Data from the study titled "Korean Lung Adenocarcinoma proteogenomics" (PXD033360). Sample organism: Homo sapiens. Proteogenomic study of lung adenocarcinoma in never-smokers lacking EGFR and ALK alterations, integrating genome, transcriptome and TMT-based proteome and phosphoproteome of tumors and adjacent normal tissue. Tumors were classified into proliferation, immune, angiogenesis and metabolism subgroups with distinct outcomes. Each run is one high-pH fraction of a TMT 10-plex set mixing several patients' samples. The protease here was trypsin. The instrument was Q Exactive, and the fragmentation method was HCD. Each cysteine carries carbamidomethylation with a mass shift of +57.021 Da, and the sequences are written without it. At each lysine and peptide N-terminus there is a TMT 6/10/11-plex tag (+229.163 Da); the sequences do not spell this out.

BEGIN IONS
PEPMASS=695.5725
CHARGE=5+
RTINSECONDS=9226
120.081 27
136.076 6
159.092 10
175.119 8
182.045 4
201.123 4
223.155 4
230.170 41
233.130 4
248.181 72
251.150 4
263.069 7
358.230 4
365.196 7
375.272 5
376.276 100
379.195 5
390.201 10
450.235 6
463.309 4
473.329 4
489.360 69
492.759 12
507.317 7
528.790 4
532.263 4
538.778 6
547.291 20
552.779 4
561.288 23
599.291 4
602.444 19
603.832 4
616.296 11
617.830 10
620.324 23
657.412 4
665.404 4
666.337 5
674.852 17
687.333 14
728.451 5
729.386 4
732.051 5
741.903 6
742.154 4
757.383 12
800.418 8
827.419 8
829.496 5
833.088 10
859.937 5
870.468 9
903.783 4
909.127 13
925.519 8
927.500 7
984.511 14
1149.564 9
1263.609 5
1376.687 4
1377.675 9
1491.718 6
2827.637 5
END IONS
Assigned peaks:
376.28 y1
489.36 y2
230.17 cleaved tag
120.08 immonium F
620.32 b3
561.29 b7(2+)
602.44 y3
674.85 b9(2+)
984.51 b6
909.13 b19(3+)
757.38 b4
492.76 b6(2+)
833.09 b17(3+)
617.83 b8(2+)
870.47 b5
365.20 internal HLN
263.07 internal DM[+15.9949]
450.24 b9(3+)
379.20 b4(2+)
666.34 b9-17(2+)
732.05 b14(3+)
251.15 internal HL
358.23 b1
552.78 b7-17(2+)
223.16 internal HL-28
729.39 a4
Shortlist:
1. QFDHLNHLNPDKFESTDLDM[+15.9949]LIK, 99%
Chemical formula: C147[13C]12H248N35[15N]3O46S
Theoretical neutral mass: 3472.8269 Da
Precursor mass error: -0.2 ppm
Share of listed intensity explained: 59%
Bonds covered: 14 of 22
Source protein: Nucleobindin-2 (NUCB2, P80303)
Taxon: Homo sapiens
Residues whose order the peaks leave open: F2-D3, P10-E14, S15-D17, L18-D19